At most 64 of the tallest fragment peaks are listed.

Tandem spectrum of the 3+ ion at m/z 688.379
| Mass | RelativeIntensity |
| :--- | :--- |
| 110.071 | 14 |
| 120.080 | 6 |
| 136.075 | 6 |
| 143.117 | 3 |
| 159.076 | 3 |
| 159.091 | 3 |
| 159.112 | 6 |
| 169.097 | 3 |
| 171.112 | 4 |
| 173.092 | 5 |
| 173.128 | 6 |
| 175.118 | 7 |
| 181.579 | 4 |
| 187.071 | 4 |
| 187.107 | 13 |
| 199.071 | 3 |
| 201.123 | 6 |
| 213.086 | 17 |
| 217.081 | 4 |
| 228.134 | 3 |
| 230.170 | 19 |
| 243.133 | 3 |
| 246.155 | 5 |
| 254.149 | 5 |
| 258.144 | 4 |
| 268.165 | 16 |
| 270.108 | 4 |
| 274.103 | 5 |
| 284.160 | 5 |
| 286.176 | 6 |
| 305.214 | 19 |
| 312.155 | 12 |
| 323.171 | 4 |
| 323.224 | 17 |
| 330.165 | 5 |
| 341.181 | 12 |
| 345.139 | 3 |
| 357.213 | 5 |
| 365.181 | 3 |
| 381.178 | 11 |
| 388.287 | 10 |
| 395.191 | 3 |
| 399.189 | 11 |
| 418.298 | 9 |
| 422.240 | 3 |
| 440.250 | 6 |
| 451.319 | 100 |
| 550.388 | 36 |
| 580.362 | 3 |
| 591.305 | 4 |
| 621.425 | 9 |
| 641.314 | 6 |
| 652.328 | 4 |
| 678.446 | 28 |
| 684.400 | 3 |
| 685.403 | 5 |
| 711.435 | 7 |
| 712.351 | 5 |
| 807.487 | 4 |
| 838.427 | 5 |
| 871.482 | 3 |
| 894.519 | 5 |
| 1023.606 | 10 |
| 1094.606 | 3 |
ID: VSVATPDVSLEASEGAVK[TMTpro]
How sure: very high
Chemical formula: C83[13C]7H152N20[15N]2O32
Bonds covered: 10 of 17
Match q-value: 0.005
From protein: AHNAK nucleoprotein (Ahnak, E9Q616)
Species: Mus musculus
Measured neutral mass: 2062.115 Da
Labelled peaks: {"VA-CO internal": 143.117, "AS internal": 159.076, "a2": 159.112, "b2-H2O": 169.097, "VA internal": 171.112, "AT internal": 173.092, "SL-CO internal": 173.128, "EG internal": 187.071, "b2": 187.107, "SE-H2O internal": 199.071, "SL internal": 201.123, "PD internal": 213.086, "SE internal": 217.081, "GAV internal": 228.134, "LE internal": 243.133, "SVA internal": 258.144, "b3-H2O": 268.165, "SEG internal": 274.103, "b3": 286.176, "intact tag": 305.214, "PDV internal": 312.155, "SLE internal": 330.165, "ASEG internal": 345.139, "b4": 357.213, "PDVS internal": 399.189, "b5-H2O": 440.250, "y1": 451.319, "y2": 550.388, "y3": 621.425, "PDVSLE internal": 641.314, "b7-H2O": 652.328, "y4": 678.446, "y5": 807.487, "b9-H2O": 838.427, "y6": 894.519, "y8": 1094.606}

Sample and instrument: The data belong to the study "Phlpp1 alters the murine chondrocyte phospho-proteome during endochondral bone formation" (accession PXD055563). Organism(s): Mus musculus. Recorded for this sample: material: chondrocytes; extract: total protein (unenriched); fraction: 02. The enzyme used for digestion was trypsin. Acquired on Orbitrap Fusion Lumos.